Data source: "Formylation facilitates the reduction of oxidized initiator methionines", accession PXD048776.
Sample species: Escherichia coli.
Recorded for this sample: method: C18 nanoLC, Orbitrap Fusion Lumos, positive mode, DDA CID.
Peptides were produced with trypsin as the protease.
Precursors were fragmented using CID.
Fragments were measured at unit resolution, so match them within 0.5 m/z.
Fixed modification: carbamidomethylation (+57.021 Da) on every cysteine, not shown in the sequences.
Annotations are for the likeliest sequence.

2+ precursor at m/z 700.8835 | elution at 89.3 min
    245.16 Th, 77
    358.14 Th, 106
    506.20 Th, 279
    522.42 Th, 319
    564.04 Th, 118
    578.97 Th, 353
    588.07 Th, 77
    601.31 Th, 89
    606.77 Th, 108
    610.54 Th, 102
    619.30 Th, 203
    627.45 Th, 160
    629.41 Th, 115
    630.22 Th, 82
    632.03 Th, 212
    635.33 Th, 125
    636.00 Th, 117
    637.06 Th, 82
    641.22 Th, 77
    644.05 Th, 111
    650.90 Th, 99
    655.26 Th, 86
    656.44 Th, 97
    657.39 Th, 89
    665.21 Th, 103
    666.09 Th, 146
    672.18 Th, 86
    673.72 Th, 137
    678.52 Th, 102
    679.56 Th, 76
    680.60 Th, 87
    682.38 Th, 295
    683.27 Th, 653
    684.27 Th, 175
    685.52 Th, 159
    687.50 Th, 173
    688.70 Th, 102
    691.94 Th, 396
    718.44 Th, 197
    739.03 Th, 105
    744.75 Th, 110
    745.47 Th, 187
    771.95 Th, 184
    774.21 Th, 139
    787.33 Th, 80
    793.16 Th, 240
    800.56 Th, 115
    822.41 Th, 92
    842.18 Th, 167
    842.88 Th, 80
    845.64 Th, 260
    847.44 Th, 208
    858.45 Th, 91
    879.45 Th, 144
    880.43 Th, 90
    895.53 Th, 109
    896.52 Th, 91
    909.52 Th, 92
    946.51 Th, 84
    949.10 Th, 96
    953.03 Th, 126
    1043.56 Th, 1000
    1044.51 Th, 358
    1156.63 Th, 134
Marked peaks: 506.20 = y4, 619.30 = y5 +I, 718.44 = y6 +V, 847.44 = y7 +E, 946.51 = y8 +V, 1043.56 = y9 +P, 522.42 = y9^2, 1156.63 = y10 +L, 578.97 = y10^2, 627.45 = y11^2 +P, 245.16 = b2 +FP, 358.14 = b3 +L, 683.27 = b6 +PVE, 895.53 = b8 +VI, 601.31 = y5-18, 691.94 = prec-18^2, 684.27 = b6+i, 1044.51 = y9+i
Call: FPLPVEVIPM[Dioxidation]AR
Chance of being right: 85%
Also possible: nothing close
Mods: dioxidation on M10 | Elemental formula: C65H105N15O17S | Precursor error: -0.6 ppm | Intensity explained: 46% | Cleavages seen: 8 of 11 | From protein: Ribose-5-phosphate isomerase A (rpiA, P0A7Z2) | Location: 129-140